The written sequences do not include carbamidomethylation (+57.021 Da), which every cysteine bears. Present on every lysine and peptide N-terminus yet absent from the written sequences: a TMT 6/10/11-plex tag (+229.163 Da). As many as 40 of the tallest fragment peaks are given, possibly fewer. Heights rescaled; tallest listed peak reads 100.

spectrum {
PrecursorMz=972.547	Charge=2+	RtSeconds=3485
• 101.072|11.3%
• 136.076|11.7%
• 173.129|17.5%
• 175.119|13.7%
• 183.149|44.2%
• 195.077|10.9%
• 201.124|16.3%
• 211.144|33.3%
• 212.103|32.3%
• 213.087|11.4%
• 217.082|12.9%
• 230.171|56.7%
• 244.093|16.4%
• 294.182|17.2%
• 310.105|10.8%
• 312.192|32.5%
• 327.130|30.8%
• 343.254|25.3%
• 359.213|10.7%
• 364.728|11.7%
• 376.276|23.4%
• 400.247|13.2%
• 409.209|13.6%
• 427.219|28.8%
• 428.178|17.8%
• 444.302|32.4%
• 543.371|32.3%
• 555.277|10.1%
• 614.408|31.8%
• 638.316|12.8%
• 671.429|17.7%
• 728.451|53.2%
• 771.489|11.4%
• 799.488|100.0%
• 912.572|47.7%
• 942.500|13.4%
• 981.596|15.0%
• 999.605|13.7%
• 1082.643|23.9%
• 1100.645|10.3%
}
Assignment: LTVAGGAISTPLTDQTVA - 99%
Mods: only the fixed ones | Explained intensity: 75% | Bond coverage: 10 of 17 | Protein: Titin (Ttn, A2ASS6) | Residues: 2621-2638 | Species: Mus musculus | Specificity: one end was not made by the enzyme
Ion assignments: 101.072 imm. Q; 173.129 int TV-28; 183.149 int PL-28; 201.124 int TV; 211.144 int PL; 217.082 int TD; 230.171 tag ion; 244.093 int DQ; 294.182 int TPL-18; 312.192 int TPL; 343.254 b1; 427.219 int PLTD; 444.302 b2; 543.371 b3; 555.277 int PLTDQ; 614.408 b4; 671.429 b5; 728.451 b6; 771.489 a7; 799.488 b7; 912.572 b8; 981.596 b9-18; 999.605 b9; 1082.643 b10-18; 1100.645 b10

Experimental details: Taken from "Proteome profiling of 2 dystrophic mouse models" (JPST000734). This one is from Mus musculus. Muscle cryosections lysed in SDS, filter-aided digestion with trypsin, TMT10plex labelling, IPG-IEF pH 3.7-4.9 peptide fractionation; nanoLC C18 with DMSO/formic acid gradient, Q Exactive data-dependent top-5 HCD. Experimental condition: strain: C57BL/6 background; material: tibialis anterior muscle; health: mixed: healthy and Duchenne muscular dystrophy models; time: 80 weeks of age; multiplexed genotypes: wild type, mdx, mdx52 (3 mice each); fraction: IEF fraction 09. The protease used was trypsin. Acquisition: HCD on Q Exactive.